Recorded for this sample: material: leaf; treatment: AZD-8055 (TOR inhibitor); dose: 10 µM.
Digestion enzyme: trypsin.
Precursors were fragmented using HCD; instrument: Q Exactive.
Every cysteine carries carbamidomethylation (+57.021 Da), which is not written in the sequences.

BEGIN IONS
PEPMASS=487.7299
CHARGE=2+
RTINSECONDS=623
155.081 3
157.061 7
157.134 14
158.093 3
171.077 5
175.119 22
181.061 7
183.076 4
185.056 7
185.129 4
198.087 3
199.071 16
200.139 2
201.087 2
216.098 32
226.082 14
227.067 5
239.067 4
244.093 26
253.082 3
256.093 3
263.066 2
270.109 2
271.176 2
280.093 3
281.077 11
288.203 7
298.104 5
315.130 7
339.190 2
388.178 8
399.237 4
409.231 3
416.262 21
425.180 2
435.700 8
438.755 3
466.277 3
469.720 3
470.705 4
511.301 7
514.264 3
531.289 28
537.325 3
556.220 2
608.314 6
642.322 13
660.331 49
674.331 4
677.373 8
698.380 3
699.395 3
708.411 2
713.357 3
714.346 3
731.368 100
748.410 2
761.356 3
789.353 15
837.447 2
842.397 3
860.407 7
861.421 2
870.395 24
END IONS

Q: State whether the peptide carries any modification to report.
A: No, nothing to report.

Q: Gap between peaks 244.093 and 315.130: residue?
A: The residue mass of alanine (A) is 71.037, which matches the gap of 71.037.

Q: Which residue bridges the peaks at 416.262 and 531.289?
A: The gap is 115.027, which matches aspartate (D), residue mass 115.027.

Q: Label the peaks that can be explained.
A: {"175.119": "y(1)", "288.203": "y(2)", "416.262": "y(3)", "531.289": "y(4)", "660.331": "y(5)", "731.368": "y(6)", "860.407": "y(7)", "244.093": "b(2)", "315.130": "b(3)", "158.093": "y(1)-NH3", "271.176": "y(2)-NH3", "399.237": "y(3)-NH3", "514.264": "y(4)-NH3", "642.322": "y(5)-H2O", "713.357": "y(6)-H2O", "714.346": "y(6)-NH3", "842.397": "y(7)-H2O", "226.082": "b(2)-H2O", "227.067": "b(2)-NH3", "298.104": "b(3)-NH3", "216.098": "a(2)", "183.076": "int. EA-H2O", "201.087": "int. EA"}

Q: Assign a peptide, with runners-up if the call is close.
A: NEAEDQIR [99%]